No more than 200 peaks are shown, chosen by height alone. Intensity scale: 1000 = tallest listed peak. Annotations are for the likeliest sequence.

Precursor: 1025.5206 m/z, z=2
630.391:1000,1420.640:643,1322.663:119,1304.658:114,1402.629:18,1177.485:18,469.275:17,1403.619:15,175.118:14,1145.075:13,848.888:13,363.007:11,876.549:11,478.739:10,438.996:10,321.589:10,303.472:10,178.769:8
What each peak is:
  175.118 y1 +R
  630.391 y4 +IWR
  1420.640 b12
  1402.629 b12-18
Leading candidate: ESSQNNWLRTGFIWRR (0.60); another sequence or form (0.40)
Observed mass: 2049.027 Da

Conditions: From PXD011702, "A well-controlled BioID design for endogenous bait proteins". Sample from Homo sapiens. The sample: strain: HCT116; material: cells; treatment: doxorubicin and biotin; dose: doxorubicin 1 µM; biotin 50 µM; time: 24 h; medium: McCoy's 5A with dialyzed FBS; extract: streptavidin enrichment of biotinylated proteins. Enzyme used for proteolysis: trypsin. The instrument used was Q Exactive. Processing: isotope clusters collapsed and converted to charge 1; other peaks left as measured.